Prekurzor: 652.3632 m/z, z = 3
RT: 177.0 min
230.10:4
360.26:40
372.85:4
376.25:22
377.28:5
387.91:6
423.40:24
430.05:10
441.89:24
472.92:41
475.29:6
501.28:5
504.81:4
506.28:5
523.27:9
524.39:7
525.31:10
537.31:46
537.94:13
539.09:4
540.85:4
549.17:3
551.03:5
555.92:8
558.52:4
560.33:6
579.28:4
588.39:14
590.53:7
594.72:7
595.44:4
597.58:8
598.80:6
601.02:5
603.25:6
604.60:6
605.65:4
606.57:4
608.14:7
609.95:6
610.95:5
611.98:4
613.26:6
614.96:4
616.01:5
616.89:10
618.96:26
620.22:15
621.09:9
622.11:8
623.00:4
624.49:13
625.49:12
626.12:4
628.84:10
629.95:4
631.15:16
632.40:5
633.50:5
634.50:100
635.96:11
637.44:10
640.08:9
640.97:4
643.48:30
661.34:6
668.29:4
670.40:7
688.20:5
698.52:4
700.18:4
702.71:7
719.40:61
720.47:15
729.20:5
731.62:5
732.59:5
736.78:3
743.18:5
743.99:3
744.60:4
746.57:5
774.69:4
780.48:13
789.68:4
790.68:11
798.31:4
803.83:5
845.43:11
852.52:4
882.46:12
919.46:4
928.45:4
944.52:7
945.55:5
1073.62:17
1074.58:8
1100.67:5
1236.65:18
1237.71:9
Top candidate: [TMT6plex]-SLAC[Carbamidomethyl]LAVEYPM[Oxidation]VK[TMT6plex]
Conf.: likely, 70%
Next best: [TMT6plex]-SLAC[Carbamidomethyl]LAVEYP[Oxidation]MVK[TMT6plex], unlikely, 30%
Source protein: Phosducin (Pdc, Q9QW08)
Residues: 152-164
Neutral mass: 1954.068 Da
Labelled peaks for the leading candidate:
* 360.26 = y4 2+
* 376.25 = y1
* 377.28 = y1 isotope
* 423.40 = b6 2+
* 441.89 = y5 2+
* 472.92 = b7 2+
* 475.29 = y2
* 501.28 = b3
* 506.28 = y6 2+
* 537.31 = b8 2+
* 555.92 = y7 2+
* 618.96 = b9 2+
* 661.34 = b4
* 719.40 = y4
* 720.47 = y4 isotope
* 790.68 = b12 2+
* 845.43 = b6
* 882.46 = y5
* 944.52 = b7
* 945.55 = b7 isotope
* 1073.62 = b8
* 1074.58 = b8 isotope
* 1236.65 = b9
* 1237.71 = b9 isotope

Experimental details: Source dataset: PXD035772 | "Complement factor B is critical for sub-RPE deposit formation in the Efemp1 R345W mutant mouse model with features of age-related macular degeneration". Species: Mus musculus. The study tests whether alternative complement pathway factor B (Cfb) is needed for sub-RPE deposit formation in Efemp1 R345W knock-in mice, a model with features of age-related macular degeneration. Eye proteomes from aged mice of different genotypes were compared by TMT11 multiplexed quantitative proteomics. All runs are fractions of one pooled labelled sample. The protein sample was treated with trypsin for digestion. Setup: Orbitrap Fusion Lumos, CID. Fragment tolerance: 0.5 m/z.